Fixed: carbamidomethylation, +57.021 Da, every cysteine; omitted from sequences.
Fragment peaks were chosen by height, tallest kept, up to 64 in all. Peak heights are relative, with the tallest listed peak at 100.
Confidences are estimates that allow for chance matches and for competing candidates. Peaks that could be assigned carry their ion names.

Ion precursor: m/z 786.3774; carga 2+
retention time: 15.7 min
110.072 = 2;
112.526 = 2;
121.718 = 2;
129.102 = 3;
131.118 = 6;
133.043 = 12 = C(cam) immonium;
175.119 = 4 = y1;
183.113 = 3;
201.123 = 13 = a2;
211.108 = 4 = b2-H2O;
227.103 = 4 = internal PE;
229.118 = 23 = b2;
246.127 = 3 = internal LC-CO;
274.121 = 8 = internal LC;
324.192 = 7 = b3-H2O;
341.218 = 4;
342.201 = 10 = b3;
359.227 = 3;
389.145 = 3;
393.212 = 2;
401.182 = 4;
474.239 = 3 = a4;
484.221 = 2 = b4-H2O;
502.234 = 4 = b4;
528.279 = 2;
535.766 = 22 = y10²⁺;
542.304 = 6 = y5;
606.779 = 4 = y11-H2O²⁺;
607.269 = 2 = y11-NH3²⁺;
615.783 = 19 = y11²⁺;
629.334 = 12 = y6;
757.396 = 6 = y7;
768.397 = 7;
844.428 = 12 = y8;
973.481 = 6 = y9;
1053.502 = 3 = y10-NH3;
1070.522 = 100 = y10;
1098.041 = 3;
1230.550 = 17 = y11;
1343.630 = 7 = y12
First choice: EVLCPESQSPNGVR
Est. probability: 99%
Precursor error: -0.5 ppm | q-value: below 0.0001 | Stretches of unproven order: E1-V2, P10-V13

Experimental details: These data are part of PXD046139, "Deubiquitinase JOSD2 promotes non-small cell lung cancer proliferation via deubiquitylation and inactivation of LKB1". Sample: Homo sapiens. Sample details: material: cell lysate affinity pull-down. Digestion enzyme: trypsin. Spectra were recorded on Q Exactive Plus using HCD fragmentation.